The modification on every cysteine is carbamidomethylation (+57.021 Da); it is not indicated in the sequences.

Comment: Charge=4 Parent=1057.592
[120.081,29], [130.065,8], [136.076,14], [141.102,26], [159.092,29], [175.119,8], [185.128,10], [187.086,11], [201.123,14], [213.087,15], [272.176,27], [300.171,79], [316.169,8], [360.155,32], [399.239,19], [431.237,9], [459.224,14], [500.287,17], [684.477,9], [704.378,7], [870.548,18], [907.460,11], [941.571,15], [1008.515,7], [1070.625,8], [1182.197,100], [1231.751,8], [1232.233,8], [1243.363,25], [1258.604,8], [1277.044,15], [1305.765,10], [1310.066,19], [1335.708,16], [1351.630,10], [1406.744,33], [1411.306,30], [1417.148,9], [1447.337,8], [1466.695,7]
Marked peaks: 175.119: y1, 684.477: y6, 870.548: y8, 941.571: y9, 1070.625: y10, 1182.197: y22^2+, 1411.306: y26^2+, 1243.363: y35^3+, 1277.044: y36^3+, 1310.066: y37^3+, 300.171: b2, 399.239: b3, 500.287: b4, 1335.708: b12, 1406.744: b13, 272.176: a2, 185.128: internal AL, 201.123: internal VT, 213.087: internal PD, 360.155: internal PDF, 459.224: internal PDFV, 120.081: F immonium, 159.092: W immonium
Possible identities:
1) LWVTPGEREPAVAPDFVPFVQLRPLSALAEAGEAVLLLR (good)
Mods: none; Calculated mass: 4226.3256 Da; Share of listed intensity explained: 77%; Protein match: Uncharacterized protein KIAA2013 (KIAA2013, Q8IYS2); Position in protein: 107-145; Neutral mass: 4226.339 Da; Residues the ladder does not order: L1-W2, P5-V12, P14-V17, P18-A29, G32-E33, A34-L38

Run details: The biological source of the sample is Homo sapiens. The sample: material: cells. Protease used: trypsin. Fragmentation technique: HCD.